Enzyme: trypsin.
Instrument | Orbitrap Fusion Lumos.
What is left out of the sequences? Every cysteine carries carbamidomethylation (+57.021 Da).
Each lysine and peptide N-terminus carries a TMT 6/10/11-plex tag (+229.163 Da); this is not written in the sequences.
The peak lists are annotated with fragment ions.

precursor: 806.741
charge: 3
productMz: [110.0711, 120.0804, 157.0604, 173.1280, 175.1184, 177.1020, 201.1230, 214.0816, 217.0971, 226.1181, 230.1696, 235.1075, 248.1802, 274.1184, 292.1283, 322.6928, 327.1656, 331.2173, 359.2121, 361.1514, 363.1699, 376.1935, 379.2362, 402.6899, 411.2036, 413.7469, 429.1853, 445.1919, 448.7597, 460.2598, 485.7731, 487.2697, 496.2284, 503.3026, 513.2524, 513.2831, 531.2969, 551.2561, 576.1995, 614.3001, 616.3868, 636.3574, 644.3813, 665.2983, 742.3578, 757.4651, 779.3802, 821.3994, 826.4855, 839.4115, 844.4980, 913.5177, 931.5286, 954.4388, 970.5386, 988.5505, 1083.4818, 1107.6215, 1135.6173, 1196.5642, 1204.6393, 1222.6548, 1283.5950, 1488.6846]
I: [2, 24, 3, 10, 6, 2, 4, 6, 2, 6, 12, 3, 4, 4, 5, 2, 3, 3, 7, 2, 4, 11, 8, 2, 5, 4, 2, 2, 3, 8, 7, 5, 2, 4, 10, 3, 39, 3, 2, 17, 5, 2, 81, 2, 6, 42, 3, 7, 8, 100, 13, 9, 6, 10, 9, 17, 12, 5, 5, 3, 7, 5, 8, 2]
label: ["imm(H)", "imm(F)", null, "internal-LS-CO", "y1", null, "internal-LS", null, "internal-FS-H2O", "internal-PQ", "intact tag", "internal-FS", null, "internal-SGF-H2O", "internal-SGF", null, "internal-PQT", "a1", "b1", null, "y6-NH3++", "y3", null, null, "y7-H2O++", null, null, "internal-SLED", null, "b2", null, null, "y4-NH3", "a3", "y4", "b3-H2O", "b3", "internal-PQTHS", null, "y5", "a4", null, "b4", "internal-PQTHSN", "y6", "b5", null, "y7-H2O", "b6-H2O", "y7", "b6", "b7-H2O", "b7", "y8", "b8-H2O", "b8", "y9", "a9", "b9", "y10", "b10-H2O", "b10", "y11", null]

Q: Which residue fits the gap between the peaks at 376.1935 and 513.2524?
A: The distance between the peaks is 137.0589, which fits the residue mass of histidine (H), 137.0589.

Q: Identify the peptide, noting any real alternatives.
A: ETALLSSGFSLEDPQTHSNR [0.99]